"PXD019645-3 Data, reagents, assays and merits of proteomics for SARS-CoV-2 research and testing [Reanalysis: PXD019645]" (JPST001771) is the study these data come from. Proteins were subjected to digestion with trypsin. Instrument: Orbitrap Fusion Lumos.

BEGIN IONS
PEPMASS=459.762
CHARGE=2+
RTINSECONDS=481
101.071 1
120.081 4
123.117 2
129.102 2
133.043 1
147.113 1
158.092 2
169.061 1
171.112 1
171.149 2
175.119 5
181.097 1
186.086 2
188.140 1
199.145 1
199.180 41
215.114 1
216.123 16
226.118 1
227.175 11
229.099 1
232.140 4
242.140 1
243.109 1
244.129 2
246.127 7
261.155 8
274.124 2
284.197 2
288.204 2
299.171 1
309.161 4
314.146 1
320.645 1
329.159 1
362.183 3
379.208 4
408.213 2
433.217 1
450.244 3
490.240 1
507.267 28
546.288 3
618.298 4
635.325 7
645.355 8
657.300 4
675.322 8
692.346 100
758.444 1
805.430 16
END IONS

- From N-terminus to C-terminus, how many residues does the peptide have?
  It contains 9 residues.

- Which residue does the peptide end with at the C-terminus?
  It is arginine (R).

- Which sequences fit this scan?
  #1 LLGQGAFGR, 0.99

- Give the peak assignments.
  175.119 [y1], 232.140 [y2], 379.208 [y3], 450.244 [y4], 507.267 [y5], 635.325 [y6], 692.346 [y7], 805.430 [y8], 227.175 [b2], 284.197 [b3], 158.092 [y1-NH3], 215.114 [y2-NH3], 362.183 [y3-NH3], 433.217 [y4-NH3], 490.240 [y5-NH3], 618.298 [y6-NH3], 675.322 [y7-NH3], 199.180 [a2], 171.112 [int(LG)], 186.086 [int(GQ)], 243.109 [int(GQG)], 299.171 [int(LGQ)], 314.146 [int(GQGA)], 101.071 [immonium Q], 120.081 [immonium F]

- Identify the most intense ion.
  Ion y7 is the peak at m/z 692.346: the last 7 residues (GQGAFGR), charge 1+.